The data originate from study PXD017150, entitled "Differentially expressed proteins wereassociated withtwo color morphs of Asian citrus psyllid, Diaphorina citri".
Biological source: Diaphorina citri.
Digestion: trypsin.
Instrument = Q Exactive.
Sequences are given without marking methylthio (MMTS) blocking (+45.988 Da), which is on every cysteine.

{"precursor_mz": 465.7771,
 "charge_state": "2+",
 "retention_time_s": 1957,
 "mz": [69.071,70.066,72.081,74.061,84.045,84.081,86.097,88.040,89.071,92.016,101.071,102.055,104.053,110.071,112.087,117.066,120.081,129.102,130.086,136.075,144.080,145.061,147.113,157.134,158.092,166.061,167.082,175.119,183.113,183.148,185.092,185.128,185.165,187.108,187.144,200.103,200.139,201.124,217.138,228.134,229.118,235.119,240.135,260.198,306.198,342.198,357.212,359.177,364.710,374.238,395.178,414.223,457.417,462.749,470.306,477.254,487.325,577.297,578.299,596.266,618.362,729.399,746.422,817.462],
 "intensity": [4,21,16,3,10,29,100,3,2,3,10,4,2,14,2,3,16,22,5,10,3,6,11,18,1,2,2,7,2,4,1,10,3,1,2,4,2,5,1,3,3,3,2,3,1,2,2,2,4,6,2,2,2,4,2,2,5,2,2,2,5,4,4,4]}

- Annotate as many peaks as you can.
  m/z 86.097: L/I immonium
m/z 84.081: K-17 immonium
m/z 129.102: y1-18
m/z 157.134: a2
m/z 147.113: y1
m/z 101.071: Q immonium
m/z 185.128: b2
m/z 84.045: Q-17 immonium
m/z 374.238: y3
m/z 618.362: y5
m/z 130.086: y1-17
m/z 487.325: y4
m/z 200.103: AQ internal
m/z 746.422: y6
m/z 729.399: y6-17
m/z 817.462: y7
m/z 260.198: y2
m/z 228.134: LN internal
m/z 357.212: y3-17
m/z 200.139: LN-28 internal
m/z 104.053: M immonium
m/z 359.177: MLN internal
m/z 470.306: y4-17

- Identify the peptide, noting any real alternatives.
  IAQMLNIK
Match probability: 0.99

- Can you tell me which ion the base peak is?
  m/z 86.097 is L/I immonium: the immonium ion of leucine or isoleucine.

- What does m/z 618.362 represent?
  The peak at m/z 618.362 is y5: the last 5 residues (MLNIK), charge 1+.

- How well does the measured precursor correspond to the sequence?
  A theoretical m/z of 465.7757 puts the error at +3.0 ppm.